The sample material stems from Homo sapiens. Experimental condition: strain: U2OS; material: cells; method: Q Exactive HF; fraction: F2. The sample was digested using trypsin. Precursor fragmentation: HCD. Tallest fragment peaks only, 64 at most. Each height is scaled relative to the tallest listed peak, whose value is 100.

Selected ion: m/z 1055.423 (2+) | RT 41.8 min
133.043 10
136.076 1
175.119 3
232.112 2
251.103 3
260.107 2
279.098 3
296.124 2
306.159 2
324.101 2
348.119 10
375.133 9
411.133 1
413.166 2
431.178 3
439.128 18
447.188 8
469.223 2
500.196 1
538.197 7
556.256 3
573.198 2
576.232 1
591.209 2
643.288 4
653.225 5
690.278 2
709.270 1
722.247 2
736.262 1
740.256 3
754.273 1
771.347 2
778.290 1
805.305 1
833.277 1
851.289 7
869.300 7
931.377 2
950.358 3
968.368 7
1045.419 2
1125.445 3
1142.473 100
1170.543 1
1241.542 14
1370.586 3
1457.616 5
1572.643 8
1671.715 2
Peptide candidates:
#1 DYC(cam)VDSEVPNC(cam)QSSYMR (prob. 0.99)
Formula: C85H128N24O33S3; Explained intensity: 87%; Backbone bonds with an ion: 15 of 16; Source protein: ETS translocation variant 5 (ETV5, P41161); Residues: 298-314
Peak identities: imm. C(cam) at 133.043, imm. Y at 136.076, y1+ at 175.119, int C(cam)V-CO at 232.112, a2+ at 251.103, int C(cam)V at 260.107, b2+ at 279.098, y2+ at 306.159, int YC(cam) at 324.101, int C(cam)VD at 375.133, a3+ at 411.133, int VDSE at 431.178, b3+ at 439.128, y3+ at 469.223, int PNC(cam)Q at 500.196, b4+ at 538.197, y4+ at 556.256, y5+ at 643.288, b5+ at 653.225, b6-H2O+ at 722.247, b6+ at 740.256, y6+ at 771.347, b7-H2O+ at 851.289, b7+ at 869.300, y7+ at 931.377, b8-H2O+ at 950.358, b8+ at 968.368, y8+ at 1045.419, y9-NH3+ at 1125.445, y9+ at 1142.473, y10+ at 1241.542, y11+ at 1370.586, y12+ at 1457.616, y13+ at 1572.643, y14+ at 1671.715